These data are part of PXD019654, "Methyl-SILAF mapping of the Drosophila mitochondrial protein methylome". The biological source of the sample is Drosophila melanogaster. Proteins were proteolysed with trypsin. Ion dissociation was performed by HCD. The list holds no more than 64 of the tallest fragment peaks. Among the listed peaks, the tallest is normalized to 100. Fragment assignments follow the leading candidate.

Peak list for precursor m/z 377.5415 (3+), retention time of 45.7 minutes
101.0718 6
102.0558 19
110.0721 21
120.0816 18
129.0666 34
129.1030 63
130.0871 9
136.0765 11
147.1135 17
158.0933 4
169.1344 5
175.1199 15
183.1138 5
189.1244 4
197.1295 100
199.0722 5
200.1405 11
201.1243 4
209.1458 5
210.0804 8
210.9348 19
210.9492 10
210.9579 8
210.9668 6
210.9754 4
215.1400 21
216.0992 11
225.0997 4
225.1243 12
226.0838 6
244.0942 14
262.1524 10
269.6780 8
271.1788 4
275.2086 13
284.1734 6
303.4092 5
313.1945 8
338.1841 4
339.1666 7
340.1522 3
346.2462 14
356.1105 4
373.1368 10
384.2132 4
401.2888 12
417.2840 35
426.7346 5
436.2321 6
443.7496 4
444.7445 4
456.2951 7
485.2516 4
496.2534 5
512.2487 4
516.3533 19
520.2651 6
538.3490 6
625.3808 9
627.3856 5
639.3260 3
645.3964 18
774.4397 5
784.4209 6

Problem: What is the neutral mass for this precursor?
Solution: 1129.603 Da, calculated as (m/z − 1.00728) × 3.

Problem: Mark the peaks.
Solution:
- y1, 147.1135
- y2, 275.2086
- y3, 346.2462
- y4, 417.2840
- y4(2+), 209.1458
- y5, 516.3533
- y6, 645.3964
- y7, 774.4397
- y8(2+), 444.7445
- y1-18, 129.1030
- y1-17, 130.0871
- y6-18, 627.3856
- y8-17(2+), 436.2321
- b2-18, 225.1243
- b3-18, 339.1666
- b3-17, 340.1522
- a1, 102.0558
- a2, 215.1400
- int AAK, 271.1788
- int NEE, 373.1368

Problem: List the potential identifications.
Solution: EINEEVAAKK, almost certain, 99%